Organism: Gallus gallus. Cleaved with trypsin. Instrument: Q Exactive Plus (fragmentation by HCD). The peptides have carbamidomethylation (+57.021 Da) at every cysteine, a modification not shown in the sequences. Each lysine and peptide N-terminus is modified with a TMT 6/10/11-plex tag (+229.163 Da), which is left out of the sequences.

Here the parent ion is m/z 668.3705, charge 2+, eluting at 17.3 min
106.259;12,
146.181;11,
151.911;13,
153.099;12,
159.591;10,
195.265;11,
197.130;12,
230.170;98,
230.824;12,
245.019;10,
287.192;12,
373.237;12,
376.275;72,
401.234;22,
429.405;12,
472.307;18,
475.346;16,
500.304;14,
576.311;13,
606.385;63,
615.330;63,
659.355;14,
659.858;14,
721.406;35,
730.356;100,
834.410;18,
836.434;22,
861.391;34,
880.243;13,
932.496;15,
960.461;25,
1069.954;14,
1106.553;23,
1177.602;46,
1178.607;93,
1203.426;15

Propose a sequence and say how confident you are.
1. GNVDDMVK (high)

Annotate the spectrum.
  230.17 whole tag
  287.19 b(1)
  373.24 a(2)
  376.28 y(1)
  401.23 b(2)
  472.31 a(3)
  475.35 y(2)
  500.30 b(3)
  606.39 y(3)
  615.33 b(4)
  659.36 prec-H2O(2+)
  659.86 prec-NH3(2+)
  721.41 y(4)
  730.36 b(5)
  836.43 y(5)
  861.39 b(6)
  960.46 b(7)